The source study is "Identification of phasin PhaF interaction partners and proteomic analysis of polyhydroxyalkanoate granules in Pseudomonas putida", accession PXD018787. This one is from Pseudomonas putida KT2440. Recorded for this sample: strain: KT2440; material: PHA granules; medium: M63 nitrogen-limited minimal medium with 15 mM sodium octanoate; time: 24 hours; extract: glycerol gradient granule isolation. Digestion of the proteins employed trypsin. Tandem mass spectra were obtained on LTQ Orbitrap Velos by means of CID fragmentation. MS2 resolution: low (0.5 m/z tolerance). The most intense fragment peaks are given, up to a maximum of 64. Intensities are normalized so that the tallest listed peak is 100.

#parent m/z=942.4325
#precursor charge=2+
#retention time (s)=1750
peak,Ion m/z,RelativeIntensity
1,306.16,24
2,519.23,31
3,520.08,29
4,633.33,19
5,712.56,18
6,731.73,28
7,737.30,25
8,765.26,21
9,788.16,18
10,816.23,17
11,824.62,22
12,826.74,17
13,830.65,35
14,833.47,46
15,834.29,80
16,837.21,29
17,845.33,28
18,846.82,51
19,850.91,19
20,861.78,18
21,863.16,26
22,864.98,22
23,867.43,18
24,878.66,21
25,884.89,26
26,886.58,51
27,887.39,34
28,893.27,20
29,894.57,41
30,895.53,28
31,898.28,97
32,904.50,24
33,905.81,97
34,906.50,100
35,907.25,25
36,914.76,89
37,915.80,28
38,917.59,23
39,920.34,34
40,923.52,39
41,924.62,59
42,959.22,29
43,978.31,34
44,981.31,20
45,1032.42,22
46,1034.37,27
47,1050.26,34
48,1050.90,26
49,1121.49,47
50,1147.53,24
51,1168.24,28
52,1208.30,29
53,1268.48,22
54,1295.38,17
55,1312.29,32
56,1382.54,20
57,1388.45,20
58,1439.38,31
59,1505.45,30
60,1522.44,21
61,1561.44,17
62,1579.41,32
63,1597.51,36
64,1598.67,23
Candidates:
#1 SAQGTGSSSSSLSNNSSGIR (0.99)
Modified residues: none; Elemental formula: C71H122N26O34; Theoretical neutral mass: 1882.8617 Da; Intensity explained: 23%; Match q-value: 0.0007; Protein match: RND efflux transporter, outer membrane protein (PP_3582, Q88GY3); Location: 131-150; Protein's organism: Pseudomonas putida; Observed mass: 1882.850 Da; Order not fixed by the main ion series: S1-A2, G4-T5, S11-L12, S13-N14, S16-R20
Matched peaks:
519.23  y5
633.33  y6
816.23  y8-H2O
834.29  y8
863.16  y18^2
1032.42  b12-H2O
1034.37  y10
1050.26  b12
1121.49  y11
1208.30  y12
1295.38  y13
1382.54  y14
1439.38  y15
1522.44  b17-NH3 or y16-H2O
1597.51  y17
1598.67  y17 isotope